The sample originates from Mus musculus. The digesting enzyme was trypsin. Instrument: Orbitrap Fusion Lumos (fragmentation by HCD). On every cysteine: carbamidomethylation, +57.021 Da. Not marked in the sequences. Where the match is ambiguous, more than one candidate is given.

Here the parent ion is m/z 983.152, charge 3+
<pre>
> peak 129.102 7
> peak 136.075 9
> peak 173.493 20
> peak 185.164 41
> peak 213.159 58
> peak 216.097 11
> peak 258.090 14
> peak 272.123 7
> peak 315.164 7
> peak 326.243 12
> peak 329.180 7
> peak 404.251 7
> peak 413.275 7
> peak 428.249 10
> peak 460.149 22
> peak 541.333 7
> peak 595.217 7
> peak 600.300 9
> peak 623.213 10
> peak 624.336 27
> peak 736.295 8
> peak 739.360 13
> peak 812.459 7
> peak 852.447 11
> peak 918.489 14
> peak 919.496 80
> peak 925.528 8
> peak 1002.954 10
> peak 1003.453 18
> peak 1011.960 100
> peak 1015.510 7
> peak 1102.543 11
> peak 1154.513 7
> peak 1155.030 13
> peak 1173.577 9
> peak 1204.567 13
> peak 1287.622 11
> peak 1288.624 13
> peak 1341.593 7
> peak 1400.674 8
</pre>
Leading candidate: VILSQVDGIPCSDYINASYIDGYKEK, probability 99%
PTMs: only the fixed ones
Elemental formula: C131H203N31O44S
Share of listed intensity explained: 74%
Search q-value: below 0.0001
Source protein: Receptor-type tyrosine-protein phosphatase epsilon (Ptpre, P49446)
Residues: 175-200
Organism: Mus musculus
Observed mass: 2946.434 Da
Stretches of unproven order: V1-I2, D7-G8, P10-I15, G22-Y23, K24-K26
Fragment annotation: 404.25 = y3 +KEK, 624.34 = y5 +GY, 739.36 = y6 +D, 852.45 = y7 +I, 1015.51 = y8 +Y, 1102.54 = y9 +S, 1173.58 = y10 +A, 1287.62 = y11 +N, 1011.96 = y17²⁺, 1154.51 = y20²⁺ +DGI, 213.16 = b2 +VI, 326.24 = b3 +L, 413.28 = b4 +S, 541.33 = b5 +Q, 812.46 = b8 +VDG, 925.53 = b9 +I, 129.10 = y1-H2O, 1002.95 = y17-H2O²⁺, 1003.45 = y17-NH3²⁺, 185.16 = a2, 216.10 = int. SQ, 258.09 = int. PC, 272.12 = int. VDG, 315.16 = int. SQV, 329.18 = int. LSQ, 428.25 = int. LSQV, 460.15 = int. PCSD, 623.21 = int. PCSDY, 736.30 = int. PCSDYI, 136.08 = immonium Y, 1288.62 = y11 iso1